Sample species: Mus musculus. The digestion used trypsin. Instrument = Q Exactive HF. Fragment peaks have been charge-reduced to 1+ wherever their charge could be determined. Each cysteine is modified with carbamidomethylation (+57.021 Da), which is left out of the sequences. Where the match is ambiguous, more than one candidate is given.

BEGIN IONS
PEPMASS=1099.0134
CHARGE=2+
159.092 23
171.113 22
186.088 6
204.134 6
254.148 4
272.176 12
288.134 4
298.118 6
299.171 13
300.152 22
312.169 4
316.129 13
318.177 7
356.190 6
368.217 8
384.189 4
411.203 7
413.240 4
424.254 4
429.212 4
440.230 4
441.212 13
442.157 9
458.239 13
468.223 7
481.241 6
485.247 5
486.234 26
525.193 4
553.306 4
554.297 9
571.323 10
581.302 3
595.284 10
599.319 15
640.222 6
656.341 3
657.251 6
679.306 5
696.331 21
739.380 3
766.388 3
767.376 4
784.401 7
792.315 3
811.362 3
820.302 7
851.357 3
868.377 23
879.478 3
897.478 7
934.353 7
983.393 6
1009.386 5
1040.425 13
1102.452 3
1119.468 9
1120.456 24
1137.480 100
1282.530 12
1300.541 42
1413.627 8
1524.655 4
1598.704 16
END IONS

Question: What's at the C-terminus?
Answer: K, lysine.

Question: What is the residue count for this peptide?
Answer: 20 residues in total.

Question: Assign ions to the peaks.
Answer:
imm W: 159.092
b(2): 171.113
int GQ: 186.088
y(2): 204.134
int EW-CO: 288.134
int EW-H2O: 298.118
int IGQ: 299.171
b(3): 300.152
int EW: 316.129
y(3): 318.177
int LEW-H2O: 411.203
int LEW: 429.212
int PGDGD: 442.157
a(4): 458.239
b(4)-H2O: 468.223
y(4): 481.241
int WIGQ: 485.247
b(4): 486.234
a(5): 571.323
b(5)-H2O: 581.302
y(5): 595.284
b(5): 599.319
b(6): 656.341
y(6)-NH3: 679.306
y(6): 696.331
b(7)-H2O: 766.388
b(7)-NH3: 767.376
b(7): 784.401
y(7): 811.362
y(8)-NH3: 851.357
y(8): 868.377
b(8)-H2O: 879.478
b(8): 897.478
y(10): 1040.425
y(11)-H2O: 1119.468
y(11)-NH3: 1120.456
y(11): 1137.480
y(12)-H2O: 1282.530
y(12): 1300.541
y(13): 1413.627
y(14)-NH3: 1524.655
y(15): 1598.704

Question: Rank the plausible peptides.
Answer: GLEWIGQIYPGDGDTNYNGK (confidence 0.99)

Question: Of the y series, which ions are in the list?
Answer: y2, y3, y4, y5, y6, y7, y8, y10, y11, y12, y13 and y15.

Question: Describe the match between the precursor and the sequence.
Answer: The theoretical m/z is 1099.0135, which gives an error of -0.1 ppm.